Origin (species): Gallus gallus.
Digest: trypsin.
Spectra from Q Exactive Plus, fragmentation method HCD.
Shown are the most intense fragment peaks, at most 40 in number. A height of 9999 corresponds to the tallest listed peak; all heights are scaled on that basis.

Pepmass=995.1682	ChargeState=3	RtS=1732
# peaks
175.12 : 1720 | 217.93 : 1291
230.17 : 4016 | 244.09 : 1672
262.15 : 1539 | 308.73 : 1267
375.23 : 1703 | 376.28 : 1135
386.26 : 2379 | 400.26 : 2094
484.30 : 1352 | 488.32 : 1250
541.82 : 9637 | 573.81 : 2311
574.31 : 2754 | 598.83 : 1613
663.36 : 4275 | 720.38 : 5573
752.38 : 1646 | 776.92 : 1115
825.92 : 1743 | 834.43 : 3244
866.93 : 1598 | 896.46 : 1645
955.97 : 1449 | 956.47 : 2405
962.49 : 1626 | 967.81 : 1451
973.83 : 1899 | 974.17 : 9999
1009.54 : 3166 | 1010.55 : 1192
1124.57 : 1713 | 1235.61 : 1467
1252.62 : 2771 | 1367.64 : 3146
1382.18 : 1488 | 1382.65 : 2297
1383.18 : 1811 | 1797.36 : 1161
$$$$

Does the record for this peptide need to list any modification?
Yes, the peptide has a TMT 6/10/11-plex tag on the N-terminus, oxidation on M1, a TMT 6/10/11-plex tag on K2 and carbamidomethylation on C15.

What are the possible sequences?
(tmt)-M(ox)K(tmt)EPADNENLDQDLC(cam)TFLISR
Estimated confidence: 99%

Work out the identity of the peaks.
y1 at 175.12, whole tag at 230.17, y2 at 262.15, y3 at 375.23, y4 at 488.32, b6^2 at 573.81, b6^2 iso1 at 574.31, b9^2 at 752.38, y7 at 896.46, prec-CH4SO^3 at 973.83, y8 at 1009.54, y9 at 1124.57, y10-NH3 at 1235.61, y10 at 1252.62, y11 at 1367.64

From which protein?
Phosphatidylinositol 3-kinase catalytic subunit type 3 (PIK3C3, A0A3Q2UDQ7), residues 491 to 511.

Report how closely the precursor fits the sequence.
From the calculated m/z, 995.1684, an error of -0.2 ppm follows.

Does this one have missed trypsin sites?
1 (after K2).

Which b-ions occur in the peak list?
b6 and b9.